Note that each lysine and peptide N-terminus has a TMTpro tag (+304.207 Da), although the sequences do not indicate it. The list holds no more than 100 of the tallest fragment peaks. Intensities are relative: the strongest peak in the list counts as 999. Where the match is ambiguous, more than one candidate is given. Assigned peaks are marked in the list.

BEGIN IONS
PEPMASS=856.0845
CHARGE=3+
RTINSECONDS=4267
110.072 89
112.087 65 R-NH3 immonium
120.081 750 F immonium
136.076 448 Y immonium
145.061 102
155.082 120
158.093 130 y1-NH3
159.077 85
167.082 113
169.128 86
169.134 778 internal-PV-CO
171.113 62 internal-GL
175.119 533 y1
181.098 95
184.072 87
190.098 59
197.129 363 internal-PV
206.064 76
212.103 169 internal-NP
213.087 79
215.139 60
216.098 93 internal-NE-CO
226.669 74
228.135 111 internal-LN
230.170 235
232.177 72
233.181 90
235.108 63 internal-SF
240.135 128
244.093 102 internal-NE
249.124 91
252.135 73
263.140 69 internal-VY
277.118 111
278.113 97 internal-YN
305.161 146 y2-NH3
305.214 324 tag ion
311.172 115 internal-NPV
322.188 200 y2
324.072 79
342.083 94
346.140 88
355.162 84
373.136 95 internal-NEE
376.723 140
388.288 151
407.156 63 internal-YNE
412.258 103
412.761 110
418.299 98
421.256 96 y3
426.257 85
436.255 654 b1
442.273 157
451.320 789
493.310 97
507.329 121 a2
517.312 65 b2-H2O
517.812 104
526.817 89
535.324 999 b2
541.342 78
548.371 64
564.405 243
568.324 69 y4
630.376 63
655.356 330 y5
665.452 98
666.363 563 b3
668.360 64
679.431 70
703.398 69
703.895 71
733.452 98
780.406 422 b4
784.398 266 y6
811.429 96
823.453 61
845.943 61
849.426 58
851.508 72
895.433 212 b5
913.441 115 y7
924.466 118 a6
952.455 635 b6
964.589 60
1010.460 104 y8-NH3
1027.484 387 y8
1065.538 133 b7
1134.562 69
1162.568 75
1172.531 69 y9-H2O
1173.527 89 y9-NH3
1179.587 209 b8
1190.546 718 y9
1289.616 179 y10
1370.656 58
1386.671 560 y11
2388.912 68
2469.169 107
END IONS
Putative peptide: MVMNN[Deamidated]GLNPVYNEESFVFR as its M+1 isotope 90%
Mods: deamidation on N5
Formula: C108[13C]7H174N26[15N]2O34S2
Explained intensity: 67%
Precursor neutral mass: 2565.232 Da (M+1 peak)
Stretches of unproven order: none

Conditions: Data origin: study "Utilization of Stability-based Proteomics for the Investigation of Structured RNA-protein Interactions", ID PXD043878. Organism: Homo sapiens. The sample: strain: LNCaP; material: nuclear lysate. The digestion used trypsin. The instrument in this experiment was Orbitrap Exploris 480; ions were fragmented by HCD.